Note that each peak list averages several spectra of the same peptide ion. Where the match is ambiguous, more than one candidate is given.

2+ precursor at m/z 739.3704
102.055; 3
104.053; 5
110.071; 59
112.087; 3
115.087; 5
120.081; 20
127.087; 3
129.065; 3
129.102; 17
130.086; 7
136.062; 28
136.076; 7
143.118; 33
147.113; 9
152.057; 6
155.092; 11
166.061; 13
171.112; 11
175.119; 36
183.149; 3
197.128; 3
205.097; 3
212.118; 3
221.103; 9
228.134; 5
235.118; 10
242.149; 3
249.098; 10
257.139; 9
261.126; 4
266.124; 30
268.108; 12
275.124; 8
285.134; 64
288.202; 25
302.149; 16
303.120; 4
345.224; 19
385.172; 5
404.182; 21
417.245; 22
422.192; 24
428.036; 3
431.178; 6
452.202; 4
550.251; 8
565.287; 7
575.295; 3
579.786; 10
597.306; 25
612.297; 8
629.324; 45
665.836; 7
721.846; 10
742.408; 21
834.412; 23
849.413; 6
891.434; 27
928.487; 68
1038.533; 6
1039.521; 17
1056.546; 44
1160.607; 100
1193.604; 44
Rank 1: FHHQWLPDELR (firm)
Chemical formula: C69H96N20O17 | Bond coverage: 9 of 10 | Organism: Escherichia coli | Residues the ladder does not order: P7-D8
Fragment assignments:
928.487,y7
285.134,b2
110.071,Imm-H
629.324,y5
1193.604,y9
1056.546,y8
175.119,y1
266.124,HQ internal
288.202,y2
597.306,y9 2+
422.192,b3
417.245,y3
742.408,y6
404.182,b3-H2O
120.081,Imm-F
1039.521,y8-NH3
257.139,a2
275.124,HH internal
612.297,y5-NH3
550.251,b4
665.836,y10 2+
565.287,HQWL internal
849.413,b6
1038.533,y8-H2O
452.202,HQW internal
102.055,Imm-E
112.087,Imm-R-NH3

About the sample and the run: The sample originates from Escherichia coli. The spectra were recorded with HCD fragmentation.